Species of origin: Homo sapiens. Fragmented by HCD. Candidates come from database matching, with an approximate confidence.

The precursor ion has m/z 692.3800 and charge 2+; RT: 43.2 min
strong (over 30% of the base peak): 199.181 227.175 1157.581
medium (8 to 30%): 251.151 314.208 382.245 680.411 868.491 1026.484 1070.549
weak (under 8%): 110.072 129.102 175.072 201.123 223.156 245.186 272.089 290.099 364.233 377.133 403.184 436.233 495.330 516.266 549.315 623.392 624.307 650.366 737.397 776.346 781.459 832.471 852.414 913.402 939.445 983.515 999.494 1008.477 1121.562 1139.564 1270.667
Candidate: IISSDSTGQLHLL, near certain, 99%
Chemical formula: C60H102N16O21
Theoretical neutral mass: 1382.7405 Da
Precursor error: +3.5 ppm
Bond coverage: 11 of 12
Protein: Diphthine methyltransferase (DPH7, Q9BTV6)
Position in protein: 164-176
Stretches of unproven order: none
Peaks accounted for: 110.07: imm. H, 175.07: int. SS, 199.18: a2, 201.12: int. IS, 223.16: int. LH-CO, 227.18: b2, 245.19: y2, 251.15: int. LH, 272.09: int. SSD-H2O, 290.10: int. SSD, 314.21: b3, 364.23: y3-H2O, 377.13: int. SSDS, 382.25: y3, 403.18: int. ISSD, 436.23: int. GQLH, 495.33: y4, 516.27: b5, 623.39: y5, 680.41: y6, 781.46: y7, 868.49: y8, 983.52: y9, 1070.55: y10, 1121.56: b11-H2O, 1139.56: b11, 1157.58: y11, 1270.67: y12